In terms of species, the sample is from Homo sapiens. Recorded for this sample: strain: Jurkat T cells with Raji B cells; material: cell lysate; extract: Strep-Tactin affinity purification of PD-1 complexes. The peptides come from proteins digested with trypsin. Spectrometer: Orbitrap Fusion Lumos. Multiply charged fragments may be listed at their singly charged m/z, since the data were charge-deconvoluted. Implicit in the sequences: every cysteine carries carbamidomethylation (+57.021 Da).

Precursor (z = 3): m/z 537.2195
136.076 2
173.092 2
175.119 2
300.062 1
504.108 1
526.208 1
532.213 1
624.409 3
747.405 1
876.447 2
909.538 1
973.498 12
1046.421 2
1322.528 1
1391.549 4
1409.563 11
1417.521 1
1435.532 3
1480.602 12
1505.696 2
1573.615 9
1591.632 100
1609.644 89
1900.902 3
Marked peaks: 175.119: y1 +R; 1322.528: y10; 1409.563: y11 +S; 1480.602: y12 +A; 1435.532: b12; 1391.549: y11-H2O; 1417.521: b12-H2O; 173.092: a2; 1609.644: parent; 136.076: imm(Y)
Interpretation: EASFEYLQNEGER with a calcium ion in place of two protons (+37.947 Da); the site is not settled
How sure: speculative
Other possibilities: none
Precursor neutral mass: 1608.637 Da